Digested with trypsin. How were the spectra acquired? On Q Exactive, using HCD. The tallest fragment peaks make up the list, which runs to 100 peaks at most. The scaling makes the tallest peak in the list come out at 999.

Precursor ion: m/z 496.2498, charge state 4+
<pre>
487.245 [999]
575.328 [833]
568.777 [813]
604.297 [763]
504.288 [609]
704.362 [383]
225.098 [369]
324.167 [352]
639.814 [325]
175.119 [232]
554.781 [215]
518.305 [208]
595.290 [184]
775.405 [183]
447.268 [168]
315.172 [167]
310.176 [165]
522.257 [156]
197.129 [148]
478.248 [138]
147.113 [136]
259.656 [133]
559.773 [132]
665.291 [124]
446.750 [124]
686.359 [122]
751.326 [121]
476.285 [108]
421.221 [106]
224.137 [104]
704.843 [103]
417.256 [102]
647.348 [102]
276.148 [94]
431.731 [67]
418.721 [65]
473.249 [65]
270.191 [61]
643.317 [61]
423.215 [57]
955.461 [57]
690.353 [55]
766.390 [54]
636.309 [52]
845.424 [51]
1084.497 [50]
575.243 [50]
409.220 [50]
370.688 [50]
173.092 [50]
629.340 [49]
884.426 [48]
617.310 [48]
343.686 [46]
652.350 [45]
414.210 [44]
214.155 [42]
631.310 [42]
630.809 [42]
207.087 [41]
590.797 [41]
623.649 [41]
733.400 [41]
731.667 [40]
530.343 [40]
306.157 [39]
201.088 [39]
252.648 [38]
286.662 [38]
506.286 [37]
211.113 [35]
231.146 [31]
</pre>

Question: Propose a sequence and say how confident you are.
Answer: {"HSVPLSSHQYAAEASK(+114.04)R": "secure"}

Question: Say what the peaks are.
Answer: internal AE-CO (173.09), y1 (175.12), internal VP (197.13), internal AE (201.09), b2-H2O (207.09), b4 2+ (211.11), b2 (225.10), y3 2+ (252.65), b3-H2O (306.16), b3 (324.17), y5-H2O 2+ (343.69), b8-H2O 2+ (414.21), y2 (417.26), b4 (421.22), b8 2+ (423.22), b9 2+ (487.25), y3 (504.29), b10-H2O 2+ (559.77), b10 2+ (568.78), y4 (575.33), b11-H2O 2+ (595.29), b11 2+ (604.30), b12-H2O 2+ (630.81), b12-H2O 2+ 13C (631.31), b12 2+ (639.81), y5-H2O (686.36), b7-H2O (690.35), y5 (704.36), y6 (775.41), b8 (845.42)

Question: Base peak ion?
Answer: At m/z 487.245 the ion is b9 2+, which denotes the first 9 residues (HSVPLSSHQ), charge 2+.

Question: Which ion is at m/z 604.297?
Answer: Identity of m/z 604.297: b11 2+ - the first 11 residues (HSVPLSSHQYA), charge 2+.